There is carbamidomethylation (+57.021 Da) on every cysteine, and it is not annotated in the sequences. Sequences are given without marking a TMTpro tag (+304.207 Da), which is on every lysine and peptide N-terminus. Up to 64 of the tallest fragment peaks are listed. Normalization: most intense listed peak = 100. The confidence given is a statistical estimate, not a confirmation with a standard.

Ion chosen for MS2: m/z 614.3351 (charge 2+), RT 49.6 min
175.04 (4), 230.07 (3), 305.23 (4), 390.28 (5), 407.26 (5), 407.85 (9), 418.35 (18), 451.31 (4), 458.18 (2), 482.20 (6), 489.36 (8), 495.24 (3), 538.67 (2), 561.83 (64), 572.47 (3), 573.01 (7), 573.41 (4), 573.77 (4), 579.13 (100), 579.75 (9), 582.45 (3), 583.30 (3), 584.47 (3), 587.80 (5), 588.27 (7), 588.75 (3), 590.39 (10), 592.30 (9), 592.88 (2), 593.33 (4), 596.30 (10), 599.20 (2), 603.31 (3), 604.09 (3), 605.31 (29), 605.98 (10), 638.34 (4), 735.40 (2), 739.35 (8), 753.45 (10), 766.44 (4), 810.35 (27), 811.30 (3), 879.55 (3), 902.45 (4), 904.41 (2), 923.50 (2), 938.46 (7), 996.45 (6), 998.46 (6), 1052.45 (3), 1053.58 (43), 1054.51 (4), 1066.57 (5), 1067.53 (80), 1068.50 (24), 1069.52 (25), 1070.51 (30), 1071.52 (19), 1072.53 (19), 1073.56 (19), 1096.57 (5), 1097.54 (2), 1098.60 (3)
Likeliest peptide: LATYGQDR
Confidence: 0.90
Competing matches: IATYGQDR - 0.05
Modified residues: only the fixed ones
Calculated mass: 1226.6580 Da
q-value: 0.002
Cleavage: one end was not made by the enzyme
Fragment annotation, assuming the first:
- 175.04: y1
- 390.28: a1
- 418.35: b1
- 458.18: y4-NH3
- 489.36: b2
- 572.47: b3-H2O
- 590.39: b3
- 605.31: precursor-H2O++
- 638.34: y5
- 735.40: b4-H2O
- 739.35: y6
- 753.45: b4
- 810.35: y7
- 811.30: y7 isotope
- 938.46: b6
- 1053.58: b7
- 1054.51: b7 isotope

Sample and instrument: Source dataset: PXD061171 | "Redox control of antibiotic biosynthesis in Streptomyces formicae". Organism: Streptomyces formicae. Experimental condition: material: whole-cell biomass; medium: SFM agar; time: 5 days growth. Protease used: trypsin. Instrument used: Orbitrap Eclipse. Fragmentation used: CID. Expect fragment mass errors of up to 0.5 m/z.